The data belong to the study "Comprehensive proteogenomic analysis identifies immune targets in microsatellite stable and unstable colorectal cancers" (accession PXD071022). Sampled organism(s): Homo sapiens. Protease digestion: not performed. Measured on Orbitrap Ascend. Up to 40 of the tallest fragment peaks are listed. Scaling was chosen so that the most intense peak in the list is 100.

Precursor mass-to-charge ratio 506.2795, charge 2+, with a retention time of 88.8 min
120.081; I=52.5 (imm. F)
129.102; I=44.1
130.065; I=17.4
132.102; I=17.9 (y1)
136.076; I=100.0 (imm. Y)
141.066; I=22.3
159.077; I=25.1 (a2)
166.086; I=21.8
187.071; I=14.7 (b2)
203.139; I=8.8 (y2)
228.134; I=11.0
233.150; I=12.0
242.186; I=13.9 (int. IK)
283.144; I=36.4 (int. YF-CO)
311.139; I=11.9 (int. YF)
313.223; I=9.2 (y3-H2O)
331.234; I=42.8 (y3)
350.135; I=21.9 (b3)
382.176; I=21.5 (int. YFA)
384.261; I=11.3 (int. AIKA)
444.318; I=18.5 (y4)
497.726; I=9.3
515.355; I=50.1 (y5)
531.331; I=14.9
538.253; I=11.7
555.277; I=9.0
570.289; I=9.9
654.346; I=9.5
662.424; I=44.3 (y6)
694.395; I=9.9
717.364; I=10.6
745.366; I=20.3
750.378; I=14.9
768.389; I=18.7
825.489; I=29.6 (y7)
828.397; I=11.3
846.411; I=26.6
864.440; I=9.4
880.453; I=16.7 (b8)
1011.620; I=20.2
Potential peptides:
* GEYFAIKAL (very strong)
PTMs: none; Molecular formula: C49H74N10O13; Calculated monoisotopic mass: 1010.5437 Da; Mass error: +0.8 ppm; Share of listed intensity explained: 62%; Cleavages seen: 7 of 8; Source protein: Protein kinase C delta type (PRKCD, Q05655); Position in protein: 372-380; Residues the ladder does not order: G1-E2